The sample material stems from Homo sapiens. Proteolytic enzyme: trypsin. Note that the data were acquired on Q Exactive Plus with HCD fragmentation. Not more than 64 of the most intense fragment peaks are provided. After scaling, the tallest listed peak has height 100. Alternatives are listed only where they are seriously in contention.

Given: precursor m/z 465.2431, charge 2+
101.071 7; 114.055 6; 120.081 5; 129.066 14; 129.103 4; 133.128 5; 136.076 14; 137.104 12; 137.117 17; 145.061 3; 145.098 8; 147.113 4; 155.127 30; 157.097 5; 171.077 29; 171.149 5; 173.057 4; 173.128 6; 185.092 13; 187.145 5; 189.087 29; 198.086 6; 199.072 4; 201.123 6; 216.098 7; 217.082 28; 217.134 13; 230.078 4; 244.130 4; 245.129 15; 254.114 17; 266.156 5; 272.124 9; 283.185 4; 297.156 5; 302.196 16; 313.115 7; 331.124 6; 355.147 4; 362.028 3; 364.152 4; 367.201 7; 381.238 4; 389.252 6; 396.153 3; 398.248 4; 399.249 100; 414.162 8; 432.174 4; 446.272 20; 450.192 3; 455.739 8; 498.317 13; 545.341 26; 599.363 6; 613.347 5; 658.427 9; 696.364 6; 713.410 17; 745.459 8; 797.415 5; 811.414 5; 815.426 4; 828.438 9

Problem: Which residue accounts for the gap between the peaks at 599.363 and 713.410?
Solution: Between the peaks lies a gap of 114.047, matching asparagine (N), for which the residue mass is 114.043.

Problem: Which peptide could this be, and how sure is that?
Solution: TDNTVPFK[+8.0142]
Posterior probability: 0.99

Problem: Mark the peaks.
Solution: 120.081 [imm(F)]; 137.117 [y1-H2O]; 155.127 [y1]; 173.128 [internal-TV-CO]; 189.087 [a2]; 198.086 [internal-NT-H2O]; 199.072 [b2-H2O]; 201.123 [internal-TV]; 216.098 [internal-NT]; 217.082 [b2]; 217.134 [internal-PF-CO]; 230.078 [internal-DN]; 245.129 [internal-PF]; 302.196 [y2]; 313.115 [b3-H2O]; 331.124 [b3]; 381.238 [y3-H2O]; 399.249 [y3]; 414.162 [b4-H2O]; 432.174 [b4]; 498.317 [y4]; 599.363 [y5]; 713.410 [y6]; 811.414 [y7-NH3]; 828.438 [y7]

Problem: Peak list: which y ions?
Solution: y1, y2, y3, y4, y5, y6 and y7.

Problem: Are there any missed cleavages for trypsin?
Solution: No, none.

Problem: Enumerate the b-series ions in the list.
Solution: b2, b3 and b4.

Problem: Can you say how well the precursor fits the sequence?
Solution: That is an error of -3.1 ppm, since the calculated m/z is 465.2445.